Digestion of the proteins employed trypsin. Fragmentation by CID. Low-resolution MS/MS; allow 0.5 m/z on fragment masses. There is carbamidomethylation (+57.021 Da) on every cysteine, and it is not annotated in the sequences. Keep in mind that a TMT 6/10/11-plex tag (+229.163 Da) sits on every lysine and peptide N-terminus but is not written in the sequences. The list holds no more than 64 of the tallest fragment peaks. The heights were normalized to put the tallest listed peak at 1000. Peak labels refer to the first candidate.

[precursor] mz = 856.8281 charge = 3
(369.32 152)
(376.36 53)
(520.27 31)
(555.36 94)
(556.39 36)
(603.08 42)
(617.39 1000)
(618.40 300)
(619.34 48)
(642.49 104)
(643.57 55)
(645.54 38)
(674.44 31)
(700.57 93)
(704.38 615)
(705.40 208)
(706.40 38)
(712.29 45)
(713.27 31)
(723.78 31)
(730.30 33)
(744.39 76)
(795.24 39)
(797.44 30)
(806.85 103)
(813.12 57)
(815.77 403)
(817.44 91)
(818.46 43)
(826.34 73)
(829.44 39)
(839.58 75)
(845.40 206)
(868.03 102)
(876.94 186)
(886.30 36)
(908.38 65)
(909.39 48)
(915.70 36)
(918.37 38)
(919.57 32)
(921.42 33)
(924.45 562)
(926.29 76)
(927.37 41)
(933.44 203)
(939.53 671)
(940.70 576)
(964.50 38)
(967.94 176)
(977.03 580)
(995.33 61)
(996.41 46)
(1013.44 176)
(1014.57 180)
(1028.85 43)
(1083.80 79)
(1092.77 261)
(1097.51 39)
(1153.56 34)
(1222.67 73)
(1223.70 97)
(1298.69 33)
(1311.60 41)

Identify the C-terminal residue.
The residue is lysine (K).

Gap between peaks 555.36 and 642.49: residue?
gap=87.13; residue=serine (S); residue mass=87.03

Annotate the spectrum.
617.39 -> y4; 939.53 -> b7; 704.38 -> y5; 977.03 -> b17++; 924.45 -> b16-H2O++; 815.77 -> y14++; 618.40 -> y4 isotope; 705.40 -> y5 isotope; 933.44 -> b16++; 876.94 -> b15++; 642.49 -> b4; 806.85 -> y14-NH3++ or y14-H2O++; 555.36 -> b3; 817.44 -> y6; 1222.67 -> b10; 643.57 -> b4 isotope; 376.36 -> y1; 818.46 -> y6 isotope; 645.54 -> y10++; 915.70 -> y16++; 556.39 -> b3 isotope; 520.27 -> y3

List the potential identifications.
VLLSPSIPSVGQDQTLSPGSK (99%)

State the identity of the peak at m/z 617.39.
The signal at m/z 617.39 corresponds to y4, namely the last 4 residues (PGSK), charge 1+.

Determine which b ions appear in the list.
b3, b4, b7, b10, b15, b16 and b17.

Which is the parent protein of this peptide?
Apoptosis-stimulating of p53 protein 2 (TP53BP2, Q13625), residues 553 to 573.

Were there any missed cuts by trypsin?
There are none.